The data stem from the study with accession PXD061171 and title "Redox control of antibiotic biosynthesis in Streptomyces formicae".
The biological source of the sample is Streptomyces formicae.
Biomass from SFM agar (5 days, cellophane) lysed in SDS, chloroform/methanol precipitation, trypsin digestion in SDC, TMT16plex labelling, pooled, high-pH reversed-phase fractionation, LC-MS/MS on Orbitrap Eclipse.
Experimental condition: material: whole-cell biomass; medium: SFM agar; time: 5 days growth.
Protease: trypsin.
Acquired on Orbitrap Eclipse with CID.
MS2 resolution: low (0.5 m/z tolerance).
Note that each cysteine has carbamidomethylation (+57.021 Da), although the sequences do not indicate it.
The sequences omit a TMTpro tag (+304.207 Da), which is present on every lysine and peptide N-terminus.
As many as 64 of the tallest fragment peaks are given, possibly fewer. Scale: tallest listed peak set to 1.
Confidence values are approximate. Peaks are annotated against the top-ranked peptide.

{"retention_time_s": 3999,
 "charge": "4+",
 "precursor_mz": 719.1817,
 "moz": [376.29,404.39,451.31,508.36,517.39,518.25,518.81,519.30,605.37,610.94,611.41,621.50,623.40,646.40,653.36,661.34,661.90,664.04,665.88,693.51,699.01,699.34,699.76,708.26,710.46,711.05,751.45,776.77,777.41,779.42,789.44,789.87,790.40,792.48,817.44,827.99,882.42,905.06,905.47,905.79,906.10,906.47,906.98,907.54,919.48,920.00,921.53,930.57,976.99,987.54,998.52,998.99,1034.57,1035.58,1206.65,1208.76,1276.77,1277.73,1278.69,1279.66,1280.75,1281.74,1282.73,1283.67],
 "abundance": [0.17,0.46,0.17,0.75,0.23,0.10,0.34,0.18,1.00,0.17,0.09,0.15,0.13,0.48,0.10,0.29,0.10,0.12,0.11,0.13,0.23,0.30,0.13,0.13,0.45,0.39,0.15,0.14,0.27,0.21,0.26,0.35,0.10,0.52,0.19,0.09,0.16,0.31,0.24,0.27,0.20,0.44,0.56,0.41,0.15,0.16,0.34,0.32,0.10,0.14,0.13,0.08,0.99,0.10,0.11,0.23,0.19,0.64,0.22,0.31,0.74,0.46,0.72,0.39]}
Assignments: 508.36 is y2+ | 921.53 is b3+ | 699.34 is b11+++ | 777.41 is y9++ | 779.42 is y5+ | 451.31 is y1+ | 610.94 is b6++ | 920.00 is y12++ | 751.45 is b13+++ | 623.40 is y3+ | 664.04 is y7++ | 976.99 is y13++
Rank 1: KALDALTPEKDGVDGK
Estimated probability: 99%
Modified residues: only the fixed ones
Calculated monoisotopic mass: 2872.7016 Da
Error: -1.4 ppm
Share of listed intensity explained: 16%
Protein: Neopullulanase / Maltodextrin glucosidase (KY5_2221c, A0A291Q692)
Position in protein: 526-541
Organism: Streptomyces formicae
Measured neutral mass: 2872.698 Da